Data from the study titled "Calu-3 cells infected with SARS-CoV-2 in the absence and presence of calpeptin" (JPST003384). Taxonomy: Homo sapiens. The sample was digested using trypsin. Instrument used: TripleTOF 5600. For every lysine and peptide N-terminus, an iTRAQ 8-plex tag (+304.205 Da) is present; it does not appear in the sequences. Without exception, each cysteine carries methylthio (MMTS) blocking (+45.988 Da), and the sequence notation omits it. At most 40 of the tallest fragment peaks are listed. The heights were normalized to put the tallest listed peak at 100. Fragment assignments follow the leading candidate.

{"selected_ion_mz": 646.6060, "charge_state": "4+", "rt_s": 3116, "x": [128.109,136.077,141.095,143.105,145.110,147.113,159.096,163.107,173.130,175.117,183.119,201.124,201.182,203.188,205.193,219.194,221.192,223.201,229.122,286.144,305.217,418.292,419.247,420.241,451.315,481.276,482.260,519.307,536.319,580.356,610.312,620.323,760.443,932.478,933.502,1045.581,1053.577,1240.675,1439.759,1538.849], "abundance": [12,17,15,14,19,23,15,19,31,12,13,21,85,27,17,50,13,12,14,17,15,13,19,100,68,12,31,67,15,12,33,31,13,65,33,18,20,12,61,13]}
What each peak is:
451.315 y1
1053.577 y6
620.323 y8 2+
1439.759 y10
1538.849 y11
420.241 b1
519.307 b2
760.443 b4
1045.581 b7
Potential peptides: {"DVQIGDIVTVGECRPLSK": "90%"}
Modifications: only the fixed ones | Formula: C97[13C]14H191N29[15N]2O34S2 | Theoretical neutral mass: 2582.4022 Da | Error: -2.8 ppm | Share of listed intensity explained: 36% | Bonds covered: 8 of 17 | Precursor neutral mass: 2582.395 Da | Residues the ladder does not order: Q3-I4, G5-I7, T9-V10, G11-E12, C13-S17